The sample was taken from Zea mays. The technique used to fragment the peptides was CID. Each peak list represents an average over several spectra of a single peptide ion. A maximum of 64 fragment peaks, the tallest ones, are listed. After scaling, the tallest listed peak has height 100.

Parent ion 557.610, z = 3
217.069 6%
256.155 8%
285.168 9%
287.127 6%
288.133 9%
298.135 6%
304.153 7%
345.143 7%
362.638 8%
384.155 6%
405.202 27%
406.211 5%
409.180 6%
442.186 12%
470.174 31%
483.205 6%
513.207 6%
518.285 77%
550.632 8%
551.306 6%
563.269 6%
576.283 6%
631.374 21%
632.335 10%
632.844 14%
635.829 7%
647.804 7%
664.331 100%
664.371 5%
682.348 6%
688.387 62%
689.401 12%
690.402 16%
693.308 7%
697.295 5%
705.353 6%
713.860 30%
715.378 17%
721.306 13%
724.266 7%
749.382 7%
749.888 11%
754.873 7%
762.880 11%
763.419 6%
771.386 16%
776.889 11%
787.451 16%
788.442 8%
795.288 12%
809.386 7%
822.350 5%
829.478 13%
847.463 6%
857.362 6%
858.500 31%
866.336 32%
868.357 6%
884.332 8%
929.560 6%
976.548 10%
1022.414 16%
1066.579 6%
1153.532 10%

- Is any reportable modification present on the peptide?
  Yes (oxidation on M6).

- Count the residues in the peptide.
  Peptide length = 16 residues.

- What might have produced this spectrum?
  1. EDVGGM(+15.99)HAAVGILTER: 99%

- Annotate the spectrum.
  304.15 → y2
405.20 → y3
518.29 → y4
631.37 → y5
688.39 → y6
787.45 → y7
858.50 → y8
929.56 → y9
1066.58 → y10
635.83 → y12++
664.33 → y13++
713.86 → y14++
771.39 → y15++
884.33 → b9
1153.53 → b12
287.13 → y2-NH3
632.34 → y13-CH4SO++
705.35 → y14-NH3++
762.88 → y15-NH3++
724.27 → b7-H2O
362.64 → b7-H2O++
795.29 → b8-H2O
866.34 → b9-H2O
483.21 → b10-H2O++
1022.41 → b11-H2O
406.21 → y3 M+1
632.84 → y13-CH4SO++ M+1
689.40 → y6 M+1
788.44 → y7 M+1

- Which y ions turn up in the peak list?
  y2, y3, y4, y5, y6, y7, y8, y9, y10, y12, y13, y14 and y15.

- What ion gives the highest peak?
  m/z 664.331 is due to y13++, that is, the last 13 residues (GGMHAAVGILTER), charge 2+.

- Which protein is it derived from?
  Pyruvate, phosphate dikinase 1, chloroplastic (PPDK1, P11155), residues 508 to 523.

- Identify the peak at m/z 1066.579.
  The ion observed at m/z 1066.579 is y10. It represents the last 10 residues (HAAVGILTER), charge 1+.